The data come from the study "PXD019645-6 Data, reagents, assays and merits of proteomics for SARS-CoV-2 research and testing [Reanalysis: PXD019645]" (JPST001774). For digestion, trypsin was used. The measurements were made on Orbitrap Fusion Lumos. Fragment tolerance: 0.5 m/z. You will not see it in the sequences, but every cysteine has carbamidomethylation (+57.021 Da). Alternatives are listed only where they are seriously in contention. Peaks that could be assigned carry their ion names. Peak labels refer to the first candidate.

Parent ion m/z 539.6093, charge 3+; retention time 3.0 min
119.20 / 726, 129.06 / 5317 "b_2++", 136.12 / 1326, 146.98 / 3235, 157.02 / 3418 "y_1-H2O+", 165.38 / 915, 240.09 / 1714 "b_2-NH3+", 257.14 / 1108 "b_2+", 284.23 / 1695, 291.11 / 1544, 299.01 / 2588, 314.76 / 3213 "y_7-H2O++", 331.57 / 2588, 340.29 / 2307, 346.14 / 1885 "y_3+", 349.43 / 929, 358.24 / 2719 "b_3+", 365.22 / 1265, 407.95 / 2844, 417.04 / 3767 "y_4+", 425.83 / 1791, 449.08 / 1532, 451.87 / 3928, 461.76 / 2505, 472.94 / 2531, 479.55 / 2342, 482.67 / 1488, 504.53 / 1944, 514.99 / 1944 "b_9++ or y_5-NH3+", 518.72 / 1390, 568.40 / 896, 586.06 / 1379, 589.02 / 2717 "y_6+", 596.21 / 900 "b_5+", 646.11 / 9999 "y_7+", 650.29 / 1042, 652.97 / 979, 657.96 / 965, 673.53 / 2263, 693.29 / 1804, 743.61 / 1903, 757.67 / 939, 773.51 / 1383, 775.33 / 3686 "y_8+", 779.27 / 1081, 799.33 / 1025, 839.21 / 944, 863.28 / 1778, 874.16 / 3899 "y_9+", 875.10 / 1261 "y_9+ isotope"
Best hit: KKTTHFVEGGDAGNR
Confidence: confident
Modifications: none; Molecular formula: C68H109N23O23; Intensity explained: 44%; Bonds covered: 9 of 14; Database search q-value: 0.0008; Observed mass: 1615.806 Da